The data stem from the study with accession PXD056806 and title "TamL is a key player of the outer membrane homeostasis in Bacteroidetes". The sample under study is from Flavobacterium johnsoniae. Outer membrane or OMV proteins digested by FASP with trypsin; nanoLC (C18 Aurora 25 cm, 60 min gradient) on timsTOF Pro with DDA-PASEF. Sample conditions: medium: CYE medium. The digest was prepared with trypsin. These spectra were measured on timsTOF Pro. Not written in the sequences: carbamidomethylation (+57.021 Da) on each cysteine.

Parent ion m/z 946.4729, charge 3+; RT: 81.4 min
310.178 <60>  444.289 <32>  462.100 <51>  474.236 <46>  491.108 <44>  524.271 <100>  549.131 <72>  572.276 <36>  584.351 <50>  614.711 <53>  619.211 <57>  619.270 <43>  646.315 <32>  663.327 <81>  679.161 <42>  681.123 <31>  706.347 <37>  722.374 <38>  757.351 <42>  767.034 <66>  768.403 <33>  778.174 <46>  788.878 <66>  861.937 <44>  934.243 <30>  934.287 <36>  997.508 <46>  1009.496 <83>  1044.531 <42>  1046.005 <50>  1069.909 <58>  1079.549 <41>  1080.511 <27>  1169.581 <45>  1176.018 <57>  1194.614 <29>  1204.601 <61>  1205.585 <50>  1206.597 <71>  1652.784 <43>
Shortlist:
#1 DLSLAYSPGVAEPCLAIAENIEDVYK | high
Mass error: +4.5 ppm | Intensity explained: 24% | Bond coverage: 7 of 25 | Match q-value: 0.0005 | Observed mass: 2836.397 Da | Stretches of unproven order: D1-A5, P8-I17, E19-E22, D23-V24, Y25-K26
What each peak is: 524.271 (y4), 1009.496 (y8), 663.327 (b6), 310.178 (y2), 1169.581 (y21(2+)), 1044.531 (y19(2+)), 1079.549 (y20-17(2+)), 1080.511 (y9)